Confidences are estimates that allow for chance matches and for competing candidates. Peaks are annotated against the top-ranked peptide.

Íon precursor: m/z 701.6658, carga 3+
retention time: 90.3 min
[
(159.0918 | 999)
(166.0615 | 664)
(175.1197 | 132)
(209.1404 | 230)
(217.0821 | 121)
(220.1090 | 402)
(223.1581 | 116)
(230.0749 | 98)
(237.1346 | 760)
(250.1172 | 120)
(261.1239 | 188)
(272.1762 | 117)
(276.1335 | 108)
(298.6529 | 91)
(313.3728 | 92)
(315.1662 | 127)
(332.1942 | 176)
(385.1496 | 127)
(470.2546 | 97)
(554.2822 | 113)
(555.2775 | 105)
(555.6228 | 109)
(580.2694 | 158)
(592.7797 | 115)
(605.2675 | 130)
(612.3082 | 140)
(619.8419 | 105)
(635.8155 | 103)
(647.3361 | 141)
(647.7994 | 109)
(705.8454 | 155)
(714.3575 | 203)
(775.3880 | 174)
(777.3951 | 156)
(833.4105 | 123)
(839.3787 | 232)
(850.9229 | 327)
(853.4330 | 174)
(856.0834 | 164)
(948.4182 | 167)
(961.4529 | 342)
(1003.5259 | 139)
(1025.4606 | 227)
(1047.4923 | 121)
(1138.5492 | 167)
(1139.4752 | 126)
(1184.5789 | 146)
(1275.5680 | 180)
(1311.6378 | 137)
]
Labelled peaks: 159.0918 immonium W | 217.0821 b2 | 315.1662 y3-NH3 | 332.1942 y3 | 385.1496 b3-H2O | 592.7797 y11 2+ | 647.3361 y6 | 647.7994 y12-H2O 2+ | 777.3951 y14 2+ | 833.4105 y8 | 850.9229 y15 2+ | 948.4182 y9 | 1047.4923 y10 | 1138.5492 b9-NH3
Hits:
1) DTWFQLQHVDADSEVQGK: very strong, 99%
Modified residues: none
Elemental formula: C92H135N25O32
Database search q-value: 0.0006
Source protein: Ras GTPase-activating protein 3 (Rasa3, Q60790)
Position in protein: 109-126
Taxon: Mus musculus
Observed mass: 2101.976 Da
Residues the ladder does not order: D1-T2, Q5-Q7, A11-D12, S13-V15, Q16-K18

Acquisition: The material is from Mus musculus. Digestion enzyme: trypsin. Spectra were recorded on Orbitrap Exploris 480 using HCD fragmentation.